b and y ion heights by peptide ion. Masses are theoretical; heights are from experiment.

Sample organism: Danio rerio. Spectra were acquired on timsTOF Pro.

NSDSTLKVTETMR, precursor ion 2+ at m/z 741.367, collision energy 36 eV
306.159, int 25 <y2+>
317.109, int 66 <b3+>
404.141, int 6 <b4+>
407.207, int 52 <y3+>
505.189, int 43 <b5+>
536.250, int 33 <y4+>
618.273, int 35 <b6+>
637.297, int 100 <y5+>
736.366, int 94 <y6+>
746.368, int 11 <b7+>
845.436, int 20 <b8+>
864.461, int 76 <y7+>
946.484, int 5 <b9+>
977.545, int 20 <y8+>
1075.527, int 18 <b10+>
1078.593, int 5 <y9+>
1165.625, int 5 <y10+>
1176.574, int 5 <b11+>
1280.651, int 10 <y11+>

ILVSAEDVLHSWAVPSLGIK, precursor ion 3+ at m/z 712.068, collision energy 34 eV
227.175, int 32 <b2+>
614.387, int 16 <y6+>
654.377, int 29 <y12++>
713.456, int 15 <y7+>
761.425, int 72 <y14++>
825.946, int 53 <y15++>
861.465, int 60 <y16++>
904.981, int 36 <y17++>
954.515, int 12 <y18++>
970.572, int 61 <y9+>
1011.057, int 100 <y19++>

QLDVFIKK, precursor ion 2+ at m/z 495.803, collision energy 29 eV
242.150, int 11 <b2+>
275.208, int 84 <y2+>
357.177, int 52 <b3+>
388.292, int 78 <y3+>
456.245, int 13 <b4+>
535.360, int 100 <y4+>
603.314, int 25 <b5+>
634.429, int 68 <y5+>
749.456, int 68 <y6+>
844.493, int 15 <b7+>
862.540, int 13 <y7+>

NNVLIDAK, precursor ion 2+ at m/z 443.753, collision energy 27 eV
218.150, int 36 <y2+>
229.093, int 31 <b2+>
328.162, int 72 <b3+>
333.177, int 100 <y3+>
441.246, int 12 <b4+>
446.261, int 71 <y4+>
559.345, int 77 <y5+>
658.413, int 41 <y6+>
772.456, int 13 <y7+>